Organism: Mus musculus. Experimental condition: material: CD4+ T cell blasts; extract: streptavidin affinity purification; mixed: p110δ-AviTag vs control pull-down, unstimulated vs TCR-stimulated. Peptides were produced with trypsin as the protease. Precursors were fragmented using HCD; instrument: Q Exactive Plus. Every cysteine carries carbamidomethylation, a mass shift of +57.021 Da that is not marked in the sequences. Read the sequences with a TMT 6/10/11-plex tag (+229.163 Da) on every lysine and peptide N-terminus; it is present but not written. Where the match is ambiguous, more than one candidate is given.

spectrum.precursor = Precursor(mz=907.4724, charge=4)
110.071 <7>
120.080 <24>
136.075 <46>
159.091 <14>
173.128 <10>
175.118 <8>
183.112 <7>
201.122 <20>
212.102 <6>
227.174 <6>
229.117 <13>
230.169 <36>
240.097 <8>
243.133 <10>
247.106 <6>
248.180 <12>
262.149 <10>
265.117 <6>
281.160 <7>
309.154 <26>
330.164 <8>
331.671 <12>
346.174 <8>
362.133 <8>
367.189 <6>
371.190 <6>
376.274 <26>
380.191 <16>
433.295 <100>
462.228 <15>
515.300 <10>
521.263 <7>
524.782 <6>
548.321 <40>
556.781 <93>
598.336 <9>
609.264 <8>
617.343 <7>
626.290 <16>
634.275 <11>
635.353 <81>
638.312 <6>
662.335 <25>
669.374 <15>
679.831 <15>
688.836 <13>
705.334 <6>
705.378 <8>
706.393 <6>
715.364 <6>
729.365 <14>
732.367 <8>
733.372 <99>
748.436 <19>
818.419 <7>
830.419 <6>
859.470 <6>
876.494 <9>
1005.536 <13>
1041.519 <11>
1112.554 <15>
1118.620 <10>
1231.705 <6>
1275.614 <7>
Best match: VGEM[Oxidation]APPNAYTVTDLVEYSIIIEQLSN[Deamidated]GK
Confidence: 99%
Runners-up: nothing close
Modified residues: oxidation on M4 and deamidation on N27; Theoretical neutral mass: 3625.8843 Da; Precursor mass error: -6.6 ppm; Cleavages seen: 16 of 28; Taxon: Mus musculus; Order taken from the database: V1-E3, P7-N8, T11-I20
Fragment matches: [(136.075, "imm Y"), (173.128, "int TV-CO"), (183.112, "int TV-H2O"), (201.122, "int TV"), (212.102, "int PN"), (227.174, "int II"), (229.117, "int DL"), (230.169, "tag ion"), (243.133, "int IE"), (247.106, "int YT-H2O"), (265.117, "int YT"), (309.154, "int PPN"), (330.164, "int TDL"), (371.190, "int IEQ"), (376.274, "y1"), (380.191, "int APPN"), (433.295, "y2"), (515.300, "b3"), (548.321, "y3"), (598.336, "b4-CH4SO"), (617.343, "y4-H2O"), (635.353, "y4"), (662.335, "b4"), (669.374, "b5-CH4SO"), (705.378, "a5"), (715.364, "b5-H2O"), (733.372, "b5"), (748.436, "y5"), (830.419, "b6"), (859.470, "y6-NH3"), (876.494, "y6"), (1005.536, "y7"), (1041.519, "b8"), (1112.554, "b9"), (1118.620, "y8"), (1231.705, "y9"), (1275.614, "b10")]